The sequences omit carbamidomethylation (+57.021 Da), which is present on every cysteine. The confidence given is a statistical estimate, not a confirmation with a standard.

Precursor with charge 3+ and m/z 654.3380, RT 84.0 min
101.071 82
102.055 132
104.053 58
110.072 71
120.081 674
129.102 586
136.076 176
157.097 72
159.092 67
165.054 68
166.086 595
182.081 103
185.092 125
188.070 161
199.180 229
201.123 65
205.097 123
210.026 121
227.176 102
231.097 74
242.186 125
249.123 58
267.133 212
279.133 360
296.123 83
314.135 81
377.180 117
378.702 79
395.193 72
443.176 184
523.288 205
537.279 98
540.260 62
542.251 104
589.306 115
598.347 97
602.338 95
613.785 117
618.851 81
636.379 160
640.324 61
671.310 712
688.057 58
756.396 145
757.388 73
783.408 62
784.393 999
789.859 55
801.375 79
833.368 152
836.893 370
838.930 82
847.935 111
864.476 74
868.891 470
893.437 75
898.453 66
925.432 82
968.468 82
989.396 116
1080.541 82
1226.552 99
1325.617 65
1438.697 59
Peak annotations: y1 +F 166.09 | y2 +T 267.13 | y3 +Q 395.19 | y4 +K 523.29 | y5 +L 636.38 | y7 +EV 864.48 | y9 +SE 1080.54 | y10++ +P 589.31 | b6 671.31 | b7 +L 784.39 | b9 +PS 968.47 | b11 +EE 1226.55 | b11++ 613.79 | b12 +V 1325.62 | b13 +L 1438.70 | b15++ +KQ 847.94 | b16++ +T 898.45 | y2-H2O 249.12 | y3-H2O 377.18 | b10-H2O++ 540.26 | b15-H2O++ 838.93 | a7 756.40 | int PS-CO 157.10 | int PS 185.09 | int LK 242.19 | int PSE-H2O 296.12 | int PSE 314.14 | int PSEE 443.18 | Imm-Q 101.07 | Imm-E 102.06 | Imm-F 120.08
Shortlist:
1. AQRDAELPSEEVLKQTF, confident
Modified residues: none; Elemental formula: C85H137N23O30; Mass error: +1.0 ppm; Share of listed intensity explained: 56%; Bonds covered: 11 of 16; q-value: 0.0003; Protein: Reticulon-3 (RTN3, O95197); Position in protein: 762-778; Protein's organism: Homo sapiens; Specificity: one end was not made by the enzyme; Residues whose order the peaks leave open: A1-E6

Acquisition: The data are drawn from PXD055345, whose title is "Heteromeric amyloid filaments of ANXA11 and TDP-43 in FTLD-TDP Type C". The sample under study is from Homo sapiens. Recorded for this sample: material: prefrontal cortex, sarkosyl-insoluble filament extract; clinical group: FTLD-TDP type C; extract: sarkosyl-insoluble, chymotrypsin digest; fraction: 2. The enzyme used for digestion was chymotrypsin. Precursors were fragmented using HCD; instrument: Q Exactive Plus.